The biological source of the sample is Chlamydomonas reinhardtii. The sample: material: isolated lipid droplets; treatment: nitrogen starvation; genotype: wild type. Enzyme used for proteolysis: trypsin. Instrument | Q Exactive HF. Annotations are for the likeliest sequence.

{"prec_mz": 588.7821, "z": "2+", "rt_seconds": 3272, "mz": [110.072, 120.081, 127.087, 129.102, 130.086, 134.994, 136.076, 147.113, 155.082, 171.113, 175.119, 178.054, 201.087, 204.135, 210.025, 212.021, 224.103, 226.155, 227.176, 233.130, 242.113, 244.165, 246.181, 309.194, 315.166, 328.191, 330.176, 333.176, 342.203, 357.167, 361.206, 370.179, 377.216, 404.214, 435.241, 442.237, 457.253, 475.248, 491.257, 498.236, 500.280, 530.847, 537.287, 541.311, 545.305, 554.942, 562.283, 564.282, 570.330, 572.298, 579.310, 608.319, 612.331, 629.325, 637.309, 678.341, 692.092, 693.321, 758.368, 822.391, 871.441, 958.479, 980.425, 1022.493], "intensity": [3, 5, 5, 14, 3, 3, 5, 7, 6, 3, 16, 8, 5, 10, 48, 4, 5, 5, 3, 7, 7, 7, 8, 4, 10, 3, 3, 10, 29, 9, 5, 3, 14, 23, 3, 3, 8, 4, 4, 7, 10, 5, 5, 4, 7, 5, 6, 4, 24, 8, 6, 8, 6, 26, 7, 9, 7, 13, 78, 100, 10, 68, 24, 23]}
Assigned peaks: a2 at 127.087, b2 at 155.082, y1 at 175.119, b3-H2O at 224.103, b3 at 242.113, y4-CH4SO at 500.280, y4 at 564.282, y5-CH4SO at 629.325, y5 at 693.321, y6-CH4SO at 758.368, y8-CH4SO at 958.479, y8 at 1022.493
Likeliest peptide: GPSIEELM(+15.99)ER - good
Chemical formula: C48H81N13O19S | Mass error: +0.3 ppm | Matched intensity: 33% | Protein: J domain-containing protein (CHLRE_06g260350v5, A0A2K3DMQ4) | Residues: 447-456 | Order not fixed by the main ion series: G1-P2, I4-E5, L7-E9